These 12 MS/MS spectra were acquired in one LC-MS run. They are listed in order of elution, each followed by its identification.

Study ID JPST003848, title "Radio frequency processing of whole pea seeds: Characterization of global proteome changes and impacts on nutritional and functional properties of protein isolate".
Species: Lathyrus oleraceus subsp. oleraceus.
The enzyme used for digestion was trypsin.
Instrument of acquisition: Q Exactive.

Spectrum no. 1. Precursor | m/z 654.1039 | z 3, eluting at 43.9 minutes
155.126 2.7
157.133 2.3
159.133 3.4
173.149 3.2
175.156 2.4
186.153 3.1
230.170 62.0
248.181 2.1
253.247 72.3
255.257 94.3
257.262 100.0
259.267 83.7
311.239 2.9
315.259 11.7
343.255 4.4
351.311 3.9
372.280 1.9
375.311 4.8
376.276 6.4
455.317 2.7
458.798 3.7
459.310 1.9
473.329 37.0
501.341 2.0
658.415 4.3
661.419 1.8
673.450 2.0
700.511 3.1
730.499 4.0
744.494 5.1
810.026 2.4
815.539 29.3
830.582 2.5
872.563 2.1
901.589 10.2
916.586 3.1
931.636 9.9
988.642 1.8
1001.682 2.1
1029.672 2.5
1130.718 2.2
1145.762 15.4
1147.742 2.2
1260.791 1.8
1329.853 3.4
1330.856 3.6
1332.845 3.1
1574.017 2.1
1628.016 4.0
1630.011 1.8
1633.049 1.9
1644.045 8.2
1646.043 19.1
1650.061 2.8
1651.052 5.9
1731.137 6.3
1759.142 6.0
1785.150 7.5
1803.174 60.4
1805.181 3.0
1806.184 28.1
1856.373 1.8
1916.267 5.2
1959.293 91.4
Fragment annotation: 376.276 y1; 473.329 y2; 830.582 y3; 931.636 y4; 1145.762 y6; 1260.791 y7; 343.255 b1; 700.511 b2; 815.539 b3; 916.586 b4; 458.798 b4(2+); 1029.672 b5; 1130.718 b6; 744.494 b7(2+); 455.317 y2-H2O; 315.259 a1; 1001.682 a5; 230.170 cleaved tag
Best hit: [TMT6plex]-IK[TMT6plex]DTITK[TMT6plex]PK[TMT6plex] (almost certain, 99%)
Chemical formula: C79[13C]16H166N16[15N]4O22
Matched intensity: 23%
Backbone bonds with an ion: 8 of 8
Neutral mass: 1959.290 Da

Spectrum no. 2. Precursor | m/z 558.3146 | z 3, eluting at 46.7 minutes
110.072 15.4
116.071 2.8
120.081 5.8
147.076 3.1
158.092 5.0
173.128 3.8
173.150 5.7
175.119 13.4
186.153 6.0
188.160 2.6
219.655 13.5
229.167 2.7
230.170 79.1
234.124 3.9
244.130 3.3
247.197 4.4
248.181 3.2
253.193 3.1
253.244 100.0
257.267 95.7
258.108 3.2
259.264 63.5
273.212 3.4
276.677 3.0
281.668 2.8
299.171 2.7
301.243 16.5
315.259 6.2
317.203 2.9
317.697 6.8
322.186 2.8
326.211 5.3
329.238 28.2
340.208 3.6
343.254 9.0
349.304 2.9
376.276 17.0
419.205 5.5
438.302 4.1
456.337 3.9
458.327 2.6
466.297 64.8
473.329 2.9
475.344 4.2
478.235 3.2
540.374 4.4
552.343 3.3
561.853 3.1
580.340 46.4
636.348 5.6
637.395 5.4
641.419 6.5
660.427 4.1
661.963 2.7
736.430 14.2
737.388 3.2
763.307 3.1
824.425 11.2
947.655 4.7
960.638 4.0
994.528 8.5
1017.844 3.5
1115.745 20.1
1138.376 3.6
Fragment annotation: 175.119 y1; 322.186 y2; 636.348 y5; 737.388 y6; 824.425 y7; 994.528 y9; 329.238 b1; 466.297 b2; 580.340 b3; 340.208 b4(2+); 736.430 b5; 158.092 y1-NH3; 419.205 y3-NH3; 281.668 b3-H2O(2+); 301.243 a1; 438.302 a2; 552.343 a3; 110.072 H immonium; 120.081 F immonium; 230.170 cleaved tag
Best hit: [TMT6plex]-VHNVGISTSLNFR (almost certain, 99%)
Chemical formula: C71[13C]4H122N21[15N]O21
Matched intensity: 42%
Backbone bonds with an ion: 10 of 12
Neutral mass: 1671.922 Da

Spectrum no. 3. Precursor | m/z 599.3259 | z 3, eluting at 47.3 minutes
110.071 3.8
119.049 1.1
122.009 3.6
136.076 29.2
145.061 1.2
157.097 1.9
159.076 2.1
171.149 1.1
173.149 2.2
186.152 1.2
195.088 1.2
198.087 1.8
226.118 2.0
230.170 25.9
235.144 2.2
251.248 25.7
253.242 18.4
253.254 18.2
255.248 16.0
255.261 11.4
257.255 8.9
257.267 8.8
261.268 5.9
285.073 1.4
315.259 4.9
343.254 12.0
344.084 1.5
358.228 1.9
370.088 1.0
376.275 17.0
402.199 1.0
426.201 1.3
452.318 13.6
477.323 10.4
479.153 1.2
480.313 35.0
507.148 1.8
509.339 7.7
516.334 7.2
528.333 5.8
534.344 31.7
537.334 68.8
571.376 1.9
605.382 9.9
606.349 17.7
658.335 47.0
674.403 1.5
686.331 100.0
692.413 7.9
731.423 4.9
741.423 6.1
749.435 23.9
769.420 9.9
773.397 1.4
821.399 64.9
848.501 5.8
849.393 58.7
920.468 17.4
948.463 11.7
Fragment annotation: 376.275 y1; 477.323 y2; 534.344 y3; 605.382 y4; 692.413 y5; 749.435 y6; 848.501 y7; 343.254 b1; 480.313 b2; 537.334 b3; 686.331 b4; 849.393 b5; 948.463 b6; 516.334 y3-H2O; 674.403 y5-H2O; 731.423 y6-H2O; 315.259 a1; 452.318 a2; 509.339 a3; 658.335 a4; 821.399 a5; 920.468 a6; 145.061 int GS; 157.097 int VG; 159.076 int SA; 195.088 int HG; 344.084 int HGC[+45.9877]; 370.088 int GC[+45.9877]Y; 507.148 int HGC[+45.9877]Y; 110.071 H immonium; 136.076 Y immonium; 230.170 cleaved tag
Best hit: [+229.1629]-LHGC[+45.9877]YVVGSAGTK[+229.1629] (highly likely, 90%)
Neutral mass: 1794.956 Da

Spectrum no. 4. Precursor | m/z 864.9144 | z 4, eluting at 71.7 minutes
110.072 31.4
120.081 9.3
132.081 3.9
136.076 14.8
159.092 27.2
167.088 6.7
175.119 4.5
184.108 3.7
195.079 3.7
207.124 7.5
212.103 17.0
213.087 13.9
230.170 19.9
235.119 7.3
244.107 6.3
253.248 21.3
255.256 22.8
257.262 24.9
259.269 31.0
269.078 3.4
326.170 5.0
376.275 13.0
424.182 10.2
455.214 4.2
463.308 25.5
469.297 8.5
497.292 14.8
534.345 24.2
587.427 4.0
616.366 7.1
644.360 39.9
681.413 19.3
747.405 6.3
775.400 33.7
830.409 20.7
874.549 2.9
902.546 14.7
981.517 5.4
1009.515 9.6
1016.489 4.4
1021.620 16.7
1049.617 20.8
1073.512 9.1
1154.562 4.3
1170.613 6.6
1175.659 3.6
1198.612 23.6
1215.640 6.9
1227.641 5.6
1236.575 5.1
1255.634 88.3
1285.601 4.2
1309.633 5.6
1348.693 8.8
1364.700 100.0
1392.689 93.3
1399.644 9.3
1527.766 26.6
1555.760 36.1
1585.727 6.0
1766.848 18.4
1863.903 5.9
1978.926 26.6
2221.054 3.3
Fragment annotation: 376.275 y1; 463.308 y2; 534.345 y3; 681.413 y4; 830.409 y5; 1016.489 y6; 1073.512 y7; 1236.575 y8; 587.427 b1; 902.546 b5; 1049.617 b6; 1198.612 b7; 1255.634 b8; 1392.689 b9; 1555.760 b10; 1766.848 b12; 1863.903 b13; 1978.926 b14; 2221.054 b16; 874.549 a5; 1021.620 a6; 1170.613 a7; 1227.641 a8; 1364.700 a9; 1527.766 a10; 184.108 int PN-CO; 212.103 int PN; 213.087 int PD; 244.107 int GW; 326.170 int PDI; 424.182 int PNPD; 455.214 int PDIE; 110.072 H immonium; 120.081 F immonium; 136.076 Y immonium; 159.092 W immonium; 230.170 cleaved tag
Best hit: [+229.1629]-K[+229.1629]GSGNFC[+45.9877]GHYPNPDIEYGWC[+45.9877]FASK[+229.1629] (highly likely, 90%)
Neutral mass: 3455.628 Da

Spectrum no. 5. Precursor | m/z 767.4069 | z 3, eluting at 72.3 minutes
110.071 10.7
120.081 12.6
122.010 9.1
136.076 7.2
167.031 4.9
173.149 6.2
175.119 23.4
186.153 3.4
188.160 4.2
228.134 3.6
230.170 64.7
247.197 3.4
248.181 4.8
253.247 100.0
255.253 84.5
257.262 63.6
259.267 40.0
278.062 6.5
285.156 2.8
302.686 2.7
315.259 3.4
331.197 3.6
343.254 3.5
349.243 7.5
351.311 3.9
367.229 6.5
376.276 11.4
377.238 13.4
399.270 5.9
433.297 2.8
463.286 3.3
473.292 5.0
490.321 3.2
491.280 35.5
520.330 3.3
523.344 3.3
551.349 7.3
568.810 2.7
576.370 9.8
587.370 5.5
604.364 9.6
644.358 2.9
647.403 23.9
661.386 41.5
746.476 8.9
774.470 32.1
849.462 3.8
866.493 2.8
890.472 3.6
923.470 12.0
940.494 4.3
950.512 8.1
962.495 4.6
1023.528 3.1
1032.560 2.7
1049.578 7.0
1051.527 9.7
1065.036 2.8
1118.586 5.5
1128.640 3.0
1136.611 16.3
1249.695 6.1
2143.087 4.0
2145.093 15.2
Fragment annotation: 175.119 y1; 647.403 y3; 849.462 y5; 950.512 y6; 1049.578 y7; 1136.611 y8; 568.810 y8(2+); 1249.695 y9; 962.495 y15(2+); 377.238 b1; 491.280 b2; 604.364 b3; 661.386 b4; 774.470 b5; 923.470 b6; 1051.527 b7; 1032.560 y7-NH3; 644.358 b4-NH3; 349.243 a1; 463.286 a2; 576.370 a3; 746.476 a5; 1023.528 a7; 285.156 int NIG; 120.081 F immonium; 230.170 cleaved tag
Best hit: [+229.1629]-FNIGLC[+45.9877]QLSVTSDK[+229.1629]DR (highly likely, 90%)
Neutral mass: 2299.199 Da

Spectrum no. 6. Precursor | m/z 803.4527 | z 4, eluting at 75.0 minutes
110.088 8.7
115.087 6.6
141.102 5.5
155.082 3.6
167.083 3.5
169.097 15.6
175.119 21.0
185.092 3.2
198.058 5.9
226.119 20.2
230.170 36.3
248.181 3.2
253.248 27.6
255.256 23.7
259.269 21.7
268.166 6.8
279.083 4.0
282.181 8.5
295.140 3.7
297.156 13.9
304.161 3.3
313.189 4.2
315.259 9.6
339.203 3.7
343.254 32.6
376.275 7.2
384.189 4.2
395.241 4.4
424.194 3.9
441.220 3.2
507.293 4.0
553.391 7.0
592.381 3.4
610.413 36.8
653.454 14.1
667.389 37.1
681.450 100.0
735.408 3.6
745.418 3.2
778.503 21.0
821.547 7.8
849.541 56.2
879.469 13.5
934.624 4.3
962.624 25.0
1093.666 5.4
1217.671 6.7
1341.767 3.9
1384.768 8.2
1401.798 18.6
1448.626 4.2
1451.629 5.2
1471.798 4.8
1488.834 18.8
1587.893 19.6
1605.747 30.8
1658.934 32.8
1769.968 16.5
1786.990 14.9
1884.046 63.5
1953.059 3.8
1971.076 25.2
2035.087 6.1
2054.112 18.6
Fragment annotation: 175.119 y1; 304.161 y2; 441.220 y3; 667.389 y5; 879.469 y7; 1401.798 y12; 1488.834 y13; 1587.893 y14; 1658.934 y15; 1786.990 y16; 1884.046 y17; 1971.076 y18; 343.254 b1; 553.391 b3; 610.413 b4; 681.450 b5; 778.503 b6; 849.541 b7; 962.624 b8; 1093.666 b9; 424.194 y3-NH3; 1384.768 y12-NH3; 1471.798 y13-NH3; 1769.968 y16-NH3; 1953.059 y18-H2O; 2054.112 y19-CH4SO; 315.259 a1; 653.454 a5; 821.547 a7; 934.624 a8; 141.102 int AP-CO; 155.082 int PG; 167.083 int SP-H2O; 169.097 int AP; 185.092 int SP; 226.119 int PQ; 268.166 int PLG; 279.083 int MM[Oxidation]; 282.181 int PAL; 297.156 int PQA; 339.203 int PLGA; 384.189 int SPQA; 507.293 int PLGAPA; 230.170 cleaved tag
Best hit: [TMT6plex]-LPLGAPALMM[Oxidation]SPQAVSPGLVRPDLLHER (highly likely, 95%)
Chemical formula: C140[13C]4H241N38[15N]O39S2
Matched intensity: 81%
Backbone bonds with an ion: 20 of 27
Neutral mass: 3209.782 Da

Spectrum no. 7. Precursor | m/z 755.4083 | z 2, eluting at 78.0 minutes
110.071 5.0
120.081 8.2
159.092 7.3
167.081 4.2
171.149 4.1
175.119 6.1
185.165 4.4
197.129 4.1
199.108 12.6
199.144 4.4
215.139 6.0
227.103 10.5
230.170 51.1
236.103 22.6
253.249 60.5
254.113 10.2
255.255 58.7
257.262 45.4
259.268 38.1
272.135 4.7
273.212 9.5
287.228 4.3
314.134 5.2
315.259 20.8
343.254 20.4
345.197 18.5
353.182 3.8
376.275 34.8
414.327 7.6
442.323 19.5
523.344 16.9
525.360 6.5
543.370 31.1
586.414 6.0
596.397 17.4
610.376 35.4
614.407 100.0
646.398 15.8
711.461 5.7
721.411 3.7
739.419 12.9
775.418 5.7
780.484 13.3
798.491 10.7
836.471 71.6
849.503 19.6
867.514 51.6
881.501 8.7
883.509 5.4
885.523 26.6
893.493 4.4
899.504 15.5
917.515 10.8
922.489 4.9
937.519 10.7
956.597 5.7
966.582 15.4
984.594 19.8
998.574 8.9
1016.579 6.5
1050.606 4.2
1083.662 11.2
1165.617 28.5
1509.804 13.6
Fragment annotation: 175.119 y1; 1165.617 y9; 345.197 b1; 775.418 b5; 922.489 b6; 272.135 y2-NH3; 1509.804 precursor; 120.081 F immonium; 159.092 W immonium; 230.170 cleaved tag
Best hit: [TMT6plex]-DPVFSFWLNR (highly likely, 90%)
Chemical formula: C70[13C]4H105N16[15N]O17
Matched intensity: 13%
Backbone bonds with an ion: 4 of 9
Neutral mass: 1508.802 Da

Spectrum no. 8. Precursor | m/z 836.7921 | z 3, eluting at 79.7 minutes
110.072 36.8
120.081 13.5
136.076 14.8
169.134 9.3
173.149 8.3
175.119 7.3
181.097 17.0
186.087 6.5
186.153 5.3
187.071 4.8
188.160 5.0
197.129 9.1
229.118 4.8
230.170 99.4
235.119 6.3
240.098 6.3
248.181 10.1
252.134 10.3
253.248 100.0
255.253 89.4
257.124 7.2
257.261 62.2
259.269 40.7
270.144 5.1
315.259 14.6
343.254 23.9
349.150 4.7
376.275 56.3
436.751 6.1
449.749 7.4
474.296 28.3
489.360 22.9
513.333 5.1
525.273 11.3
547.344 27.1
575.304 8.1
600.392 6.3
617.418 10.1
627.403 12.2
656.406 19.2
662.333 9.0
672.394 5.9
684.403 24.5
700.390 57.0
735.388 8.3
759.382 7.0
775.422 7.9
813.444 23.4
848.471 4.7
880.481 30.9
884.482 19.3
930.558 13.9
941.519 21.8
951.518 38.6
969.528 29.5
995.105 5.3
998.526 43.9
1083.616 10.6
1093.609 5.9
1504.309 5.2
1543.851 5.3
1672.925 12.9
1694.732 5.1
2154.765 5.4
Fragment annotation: 376.275 y1; 489.360 y2; 617.418 y3; 930.558 y6; 848.471 y13(2+); 343.254 b1; 474.296 b2; 700.390 b4; 813.444 b5; 600.392 y3-NH3; 315.259 a1; 672.394 a4; 349.150 int YGQ; 136.076 Y immonium; 230.170 cleaved tag
Best hit: [TMT6plex]-LMPEP[Oxidation]TAVAM[Oxidation]LYGQQQLK[TMT6plex] (highly likely, 95%)
Chemical formula: C106[13C]8H188N24[15N]2O32S2
Matched intensity: 31%
Backbone bonds with an ion: 8 of 17
Neutral mass: 2507.354 Da

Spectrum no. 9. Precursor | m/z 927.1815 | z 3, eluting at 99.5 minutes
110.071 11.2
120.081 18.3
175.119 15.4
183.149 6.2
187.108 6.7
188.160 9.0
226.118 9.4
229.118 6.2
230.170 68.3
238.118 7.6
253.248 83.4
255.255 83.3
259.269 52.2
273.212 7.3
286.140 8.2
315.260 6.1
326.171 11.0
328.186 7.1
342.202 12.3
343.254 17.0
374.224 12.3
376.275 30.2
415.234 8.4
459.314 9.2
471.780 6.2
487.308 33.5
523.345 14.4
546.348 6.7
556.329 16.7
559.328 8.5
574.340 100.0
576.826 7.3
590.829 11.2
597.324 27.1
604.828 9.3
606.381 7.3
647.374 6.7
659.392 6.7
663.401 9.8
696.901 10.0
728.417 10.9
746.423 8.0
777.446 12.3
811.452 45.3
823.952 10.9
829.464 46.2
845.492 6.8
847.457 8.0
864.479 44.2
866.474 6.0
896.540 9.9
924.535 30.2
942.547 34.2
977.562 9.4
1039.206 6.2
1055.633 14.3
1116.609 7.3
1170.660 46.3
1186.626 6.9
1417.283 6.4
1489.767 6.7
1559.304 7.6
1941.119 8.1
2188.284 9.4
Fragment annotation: 376.275 y1; 523.345 y2; 374.224 b2; 487.308 b3; 574.340 b4; 728.417 b6; 829.464 b7; 942.547 b8; 1055.633 b9; 1170.660 b10; 606.381 y3-CH4SO; 663.401 y4-CH4SO; 777.446 y5-CH4SO; 864.479 y6-CH4SO; 977.562 y7-CH4SO; 556.329 b4-H2O; 811.452 b7-H2O; 924.535 b8-H2O; 459.314 a3; 546.348 a4; 286.140 int DLG; 328.186 int LDV; 342.202 int LLD; 597.324 int PGTLLD; 120.081 F immonium; 230.170 cleaved tag
Best hit: [TMT6plex]-SGLSPGTLLDVLDLGAISNGM[Oxidation]FK[TMT6plex] (highly likely, 90%)
Chemical formula: C118[13C]8H209N27[15N]2O38S
Matched intensity: 57%
Backbone bonds with an ion: 10 of 22
Neutral mass: 2778.523 Da

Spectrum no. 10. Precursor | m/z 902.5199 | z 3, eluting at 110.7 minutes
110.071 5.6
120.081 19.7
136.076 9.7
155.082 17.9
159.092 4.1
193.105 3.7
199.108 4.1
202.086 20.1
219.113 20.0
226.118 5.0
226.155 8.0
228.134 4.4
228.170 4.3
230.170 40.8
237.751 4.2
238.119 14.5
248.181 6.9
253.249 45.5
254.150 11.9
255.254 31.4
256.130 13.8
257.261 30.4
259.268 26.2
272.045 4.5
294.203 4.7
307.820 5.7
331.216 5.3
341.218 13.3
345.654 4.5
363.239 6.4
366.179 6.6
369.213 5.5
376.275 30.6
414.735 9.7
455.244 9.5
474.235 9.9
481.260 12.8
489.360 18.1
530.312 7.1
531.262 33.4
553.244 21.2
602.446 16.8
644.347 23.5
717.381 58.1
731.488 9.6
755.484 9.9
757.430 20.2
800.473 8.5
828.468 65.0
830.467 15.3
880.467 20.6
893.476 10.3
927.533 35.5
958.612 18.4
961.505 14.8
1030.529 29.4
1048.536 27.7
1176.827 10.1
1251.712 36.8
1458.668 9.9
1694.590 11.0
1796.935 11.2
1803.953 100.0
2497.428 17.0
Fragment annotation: 376.275 y1; 489.360 y2; 602.446 y3; 731.488 y4; 958.612 y6; 717.381 b5; 830.467 b6; 961.505 b7; 1048.536 b8; 1030.529 b8-H2O; 254.150 int PGV; 341.218 int IVQ; 474.235 int PGVYG; 136.076 Y immonium; 230.170 cleaved tag
Best hit: [TMT6plex]-LMGADLMSIPGVYGIVQELIK[TMT6plex] (highly likely, 90%)
Chemical formula: C118[13C]8H211N25[15N]2O33S2
Matched intensity: 28%
Backbone bonds with an ion: 9 of 20
Neutral mass: 2704.538 Da

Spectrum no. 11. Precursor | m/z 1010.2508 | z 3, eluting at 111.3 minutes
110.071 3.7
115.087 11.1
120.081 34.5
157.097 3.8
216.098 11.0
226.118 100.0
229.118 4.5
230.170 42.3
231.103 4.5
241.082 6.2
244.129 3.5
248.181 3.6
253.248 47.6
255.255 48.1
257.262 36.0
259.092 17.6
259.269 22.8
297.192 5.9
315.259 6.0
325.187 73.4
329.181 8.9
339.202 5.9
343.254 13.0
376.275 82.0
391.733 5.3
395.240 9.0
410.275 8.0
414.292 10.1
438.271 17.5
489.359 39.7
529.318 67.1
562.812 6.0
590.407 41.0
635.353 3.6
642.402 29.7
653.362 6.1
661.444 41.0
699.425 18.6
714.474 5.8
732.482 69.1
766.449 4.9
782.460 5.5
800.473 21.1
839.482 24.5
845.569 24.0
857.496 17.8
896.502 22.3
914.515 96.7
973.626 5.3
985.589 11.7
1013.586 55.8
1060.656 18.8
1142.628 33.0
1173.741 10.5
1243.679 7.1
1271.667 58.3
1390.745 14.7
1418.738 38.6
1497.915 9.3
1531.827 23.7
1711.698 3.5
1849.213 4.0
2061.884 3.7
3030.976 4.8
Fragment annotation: 376.275 y1; 489.359 y2; 590.407 y3; 661.444 y4; 732.482 y5; 845.569 y6; 973.626 y7; 1060.656 y8; 1173.741 y9; 1497.915 y12; 343.254 b1; 414.292 b2; 529.318 b3; 642.402 b4; 699.425 b5; 800.473 b6; 857.496 b7; 914.515 b8; 1013.586 b9; 1142.628 b10; 1271.667 b11; 1418.738 b12; 1531.827 b13; 714.474 y5-H2O; 782.460 b6-H2O; 839.482 b7-H2O; 896.502 b8-H2O; 315.259 a1; 985.589 a9; 1243.679 a11; 1390.745 a12; 157.097 int GV; 216.098 int SQ; 226.118 int PQ; 229.118 int DI; 241.082 int EE-H2O; 244.129 int AAT; 259.092 int EE; 325.187 int PQV; 329.181 int ISQ; 339.202 int LPQ; 438.271 int LPQV; 653.362 int PQVISQ; 120.081 F immonium; 230.170 cleaved tag
Best hit: [TMT6plex]-LADIGTGGVEEFLPQVISQIAATIK[TMT6plex] (almost certain, 99%)
Chemical formula: C132[13C]8H232N30[15N]2O41
Matched intensity: 84%
Backbone bonds with an ion: 22 of 24
Neutral mass: 3027.731 Da

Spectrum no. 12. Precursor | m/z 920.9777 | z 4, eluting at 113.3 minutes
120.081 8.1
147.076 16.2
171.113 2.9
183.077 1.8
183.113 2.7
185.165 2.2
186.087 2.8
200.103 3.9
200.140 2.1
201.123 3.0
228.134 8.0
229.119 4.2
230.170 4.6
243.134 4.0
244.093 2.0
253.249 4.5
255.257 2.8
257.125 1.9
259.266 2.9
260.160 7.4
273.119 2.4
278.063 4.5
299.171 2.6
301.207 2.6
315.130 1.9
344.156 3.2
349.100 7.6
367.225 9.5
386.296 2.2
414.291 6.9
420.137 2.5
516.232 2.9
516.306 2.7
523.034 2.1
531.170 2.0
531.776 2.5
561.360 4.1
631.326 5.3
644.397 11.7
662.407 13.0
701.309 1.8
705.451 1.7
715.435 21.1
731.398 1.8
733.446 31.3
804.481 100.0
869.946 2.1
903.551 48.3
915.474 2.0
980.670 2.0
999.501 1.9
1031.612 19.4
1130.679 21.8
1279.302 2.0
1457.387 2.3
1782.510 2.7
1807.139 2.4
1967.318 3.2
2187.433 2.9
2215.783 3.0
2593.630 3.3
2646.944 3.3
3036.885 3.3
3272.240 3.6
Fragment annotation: 147.076 y1; 260.160 y2; 301.207 b1; 414.291 b2; 561.360 b3; 662.407 b4; 733.446 b5; 804.481 b6; 903.551 b7; 1031.612 b8; 1130.679 b9; 243.134 y2-NH3; 644.397 b4-H2O; 715.435 b5-H2O; 386.296 a2; 705.451 a5; 171.113 int AV; 183.113 int IS-H2O; 186.087 int GQ; 200.103 int QA; 200.140 int VQ-CO; 201.123 int IS; 228.134 int VQ; 229.119 int LD; 257.125 int GQA; 273.119 int SGQ; 278.063 int C[+45.9877]Q; 299.171 int AVQ; 315.130 int DAQ; 344.156 int SGQA; 349.100 int AC[+45.9877]Q; 420.137 int AC[+45.9877]QA; 120.081 F immonium; 230.170 cleaved tag
Best hit: [+229.1629]-AIFTAAVQVISSSSGQAVLDAQASDIEAC[+45.9877]QALLQ (highly likely, 90%)
Neutral mass: 3679.882 Da